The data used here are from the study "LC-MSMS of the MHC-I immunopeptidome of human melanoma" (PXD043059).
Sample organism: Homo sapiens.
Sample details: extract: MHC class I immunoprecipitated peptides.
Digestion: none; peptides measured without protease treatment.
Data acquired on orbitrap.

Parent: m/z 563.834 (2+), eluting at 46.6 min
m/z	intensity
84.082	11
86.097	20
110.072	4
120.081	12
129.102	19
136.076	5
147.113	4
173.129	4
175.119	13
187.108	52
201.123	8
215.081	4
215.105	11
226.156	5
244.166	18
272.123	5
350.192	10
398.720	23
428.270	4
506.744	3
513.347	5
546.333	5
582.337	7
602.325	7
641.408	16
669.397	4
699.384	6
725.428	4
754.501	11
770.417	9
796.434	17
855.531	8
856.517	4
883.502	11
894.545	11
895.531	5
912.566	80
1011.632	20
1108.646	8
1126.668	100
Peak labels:
  147.113 y1 +K
  244.166 y2 +P
  513.347 y4 +RL
  641.408 y5 +Q
  754.501 y6 +L
  855.531 y7 +T
  428.270 y7^2
  912.566 y8 +G
  1011.632 y9 +V
  215.105 b2 +DV
  272.123 b3 +G
  770.417 b7
  883.502 b8 +L
  129.102 y1-18
  226.156 y2-18
  894.545 y8-18
  895.531 y8-17
  187.108 a2
  84.082 immonium K-17
  86.097 immonium L/I
Top hit: DVGTLQRLPK
Estimated probability: 99%
Not ruled out: none in contention
Modifications: none
Molecular formula: C49H87N15O15
Theoretical neutral mass: 1125.6506 Da
Explained intensity: 56%
Bonds covered: 9 of 9
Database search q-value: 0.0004
Source protein: Delta(3,5)-Delta(2,4)-dienoyl-CoA isomerase, mitochondrial (ECH1, Q13011)
Location: 205-214
Stretches of unproven order: none